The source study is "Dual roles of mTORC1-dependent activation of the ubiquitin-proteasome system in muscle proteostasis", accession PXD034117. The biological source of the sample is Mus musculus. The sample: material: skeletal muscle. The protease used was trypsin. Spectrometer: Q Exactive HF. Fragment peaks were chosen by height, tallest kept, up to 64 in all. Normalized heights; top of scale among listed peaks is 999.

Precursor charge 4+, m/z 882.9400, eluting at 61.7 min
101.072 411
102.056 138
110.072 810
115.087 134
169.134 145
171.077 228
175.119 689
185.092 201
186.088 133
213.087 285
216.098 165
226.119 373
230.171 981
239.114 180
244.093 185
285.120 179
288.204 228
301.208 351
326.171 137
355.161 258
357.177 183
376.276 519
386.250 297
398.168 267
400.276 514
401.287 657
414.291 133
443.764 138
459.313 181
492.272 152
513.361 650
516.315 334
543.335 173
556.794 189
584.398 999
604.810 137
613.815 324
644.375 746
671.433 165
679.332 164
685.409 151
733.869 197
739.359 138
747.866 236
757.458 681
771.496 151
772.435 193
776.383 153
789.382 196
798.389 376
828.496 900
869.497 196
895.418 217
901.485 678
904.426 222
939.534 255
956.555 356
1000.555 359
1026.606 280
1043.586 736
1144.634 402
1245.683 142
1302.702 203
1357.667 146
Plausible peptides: {"[TMT6plex]-AVLASM[Oxidation]DNENMHTPDIGGQGTTSQAIQDIIR": 0.80, "[TMT6plex]-AVLASMDNENM[Oxidation]HTPDIGGQGTTSQAIQDIIR": 0.20}
Localization is not certain.
Species: Mus musculus | Observed mass: 3527.731 Da
Fragment assignments for the leading candidate: 101.072 Q immonium; 102.056 E immonium; 110.072 H immonium; 175.119 y1; 185.092 int. PD-CO; 186.088 int. GQ; 213.087 int. PD; 216.098 int. SQ; 230.171 intact tag; 239.114 int. HT; 244.093 int. NE; 288.204 y2; 301.208 b1; 326.171 int. PDI; 357.177 int. IQD; 400.276 b2; 401.287 y3; 513.361 b3; 516.315 y4; 584.398 b4; 644.375 y5; 671.433 b5; 757.458 y6; 828.496 y7; 869.497 b7-CH4SO; 904.426 y25^3; 939.534 y8-NH3; 956.555 y8; 1043.586 y9; 1144.634 y10; 1245.683 y11; 1302.702 y12; 1357.667 b11-CH4SO